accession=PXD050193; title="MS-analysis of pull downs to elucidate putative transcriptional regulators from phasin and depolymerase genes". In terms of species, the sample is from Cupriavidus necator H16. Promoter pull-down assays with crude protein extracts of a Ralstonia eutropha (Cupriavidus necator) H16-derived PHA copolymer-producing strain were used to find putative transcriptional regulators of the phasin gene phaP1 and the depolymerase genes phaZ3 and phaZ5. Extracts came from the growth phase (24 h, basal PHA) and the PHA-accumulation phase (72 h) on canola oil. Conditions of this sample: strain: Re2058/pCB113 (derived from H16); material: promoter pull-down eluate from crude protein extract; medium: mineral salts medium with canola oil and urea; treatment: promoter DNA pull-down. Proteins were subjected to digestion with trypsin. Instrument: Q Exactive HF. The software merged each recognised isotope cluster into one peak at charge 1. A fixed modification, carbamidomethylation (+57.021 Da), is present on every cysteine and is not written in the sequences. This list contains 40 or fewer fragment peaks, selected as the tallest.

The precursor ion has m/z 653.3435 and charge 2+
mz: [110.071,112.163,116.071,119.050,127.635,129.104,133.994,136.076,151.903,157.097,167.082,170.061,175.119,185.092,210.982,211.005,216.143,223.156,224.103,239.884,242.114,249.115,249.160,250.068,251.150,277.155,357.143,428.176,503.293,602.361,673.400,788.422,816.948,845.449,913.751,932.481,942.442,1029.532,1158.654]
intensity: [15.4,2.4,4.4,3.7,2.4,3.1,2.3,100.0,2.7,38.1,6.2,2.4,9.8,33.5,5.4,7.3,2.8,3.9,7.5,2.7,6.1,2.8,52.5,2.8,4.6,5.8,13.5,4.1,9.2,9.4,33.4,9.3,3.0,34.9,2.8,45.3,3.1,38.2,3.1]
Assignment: YLPSGDAVTNIR [almost certain]
PTMs: none
Chemical formula: C57H92N16O19
Calculated monoisotopic mass: 1304.6725 Da
Error: -0.0 ppm
Bonds covered: 8 of 11
Neutral mass: 1304.672 Da
Order not shown by the fragments: Y1-L2, T9-I11
Matched peaks: 136.08: imm. Y, 249.16: a2, 932.48: y9, 1029.53: y10, 157.10: int PS-CO, 845.45: y8, 185.09: int PS, 673.40: y6, 357.14: int PSGD, 175.12: y1, 602.36: y5, 788.42: y7, 503.29: y4, 224.10: int PSG-H2O, 167.08: int PS-H2O, 242.11: int PSG, 277.16: b2, 428.18: int PSGDA